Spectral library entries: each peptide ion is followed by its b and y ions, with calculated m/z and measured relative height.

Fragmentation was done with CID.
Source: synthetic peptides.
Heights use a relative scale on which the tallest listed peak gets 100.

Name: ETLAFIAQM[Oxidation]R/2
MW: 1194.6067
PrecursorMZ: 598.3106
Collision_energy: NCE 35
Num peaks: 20
175.119 1 y1
231.098 2 b2
317.671 1 y5++
322.154 11 y2
344.182 4 b3
391.205 3 y6++
415.219 11 b4
426.723 3 y7++
450.213 39 y3
483.266 12 y8++
521.250 100 y4
562.287 18 b5
634.334 65 y5
675.371 26 b6
746.408 14 b7
781.403 60 y6
852.440 21 y7
874.467 6 b8
965.524 5 y8
1021.502 4 b9

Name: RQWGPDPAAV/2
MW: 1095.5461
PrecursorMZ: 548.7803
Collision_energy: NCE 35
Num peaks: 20
189.123 4 y2
260.160 1 y3
285.167 2 b2
313.164 1 b5++
357.213 11 y4
419.204 1 b7++
454.722 9 b8++
471.246 4 b3
472.240 1 y5
490.241 100 b9++
528.268 2 b4
569.293 2 y6
625.320 1 b5
626.314 4 y7
740.347 15 b6
812.394 3 y8
837.400 1 b7
908.437 12 b8
940.452 1 y9
979.474 4 b9

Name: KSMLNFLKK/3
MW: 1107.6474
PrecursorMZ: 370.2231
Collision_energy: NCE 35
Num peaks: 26
138.108 1 y2++
147.113 6 y1
174.091 1 b3++
194.650 1 y3++
216.134 1 b2
230.633 1 b4++
268.184 11 y4++
275.208 6 y2
287.655 1 b5++
325.205 6 y5++
347.175 6 b3
361.189 1 b6++
381.747 4 y6++
388.292 20 y3
417.731 1 b7++
447.267 12 y7++
460.259 7 b4
481.778 11 b8++
490.784 100 y8++
535.360 16 y4
574.302 4 b5
649.403 5 y5
721.370 2 b6
762.487 4 y6
834.454 1 b7
893.528 1 y7

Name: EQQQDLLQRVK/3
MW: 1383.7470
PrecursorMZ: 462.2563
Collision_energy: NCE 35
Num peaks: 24
147.113 1 y1
201.645 1 y3++
246.181 1 y2
258.108 1 b2
265.674 4 y4++
322.216 6 y5++
378.758 10 y6++
386.167 1 b3
402.282 1 y3
436.272 26 y7++
500.301 69 y8++
514.226 1 b4
530.341 1 y4
564.330 100 y9++
570.294 1 b9++
619.828 1 b10++
628.359 1 y10++
629.253 1 b5
643.425 1 y5
742.337 1 b6
756.509 1 y6
855.421 1 b7
871.536 1 y7
983.479 1 b8

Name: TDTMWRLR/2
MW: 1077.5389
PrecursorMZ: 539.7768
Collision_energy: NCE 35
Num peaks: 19
175.119 2 y1
217.082 1 b2
288.203 2 y2
315.695 1 y4++
318.130 2 b3
381.216 1 y5++
396.179 1 b6++
431.739 100 y6++
444.304 1 y3
449.170 1 b4
452.721 1 b7++
489.253 2 y7++
630.383 2 y4
635.249 1 b5
761.424 1 y5
791.350 2 b6
862.472 1 y6
904.435 3 b7
977.499 1 y7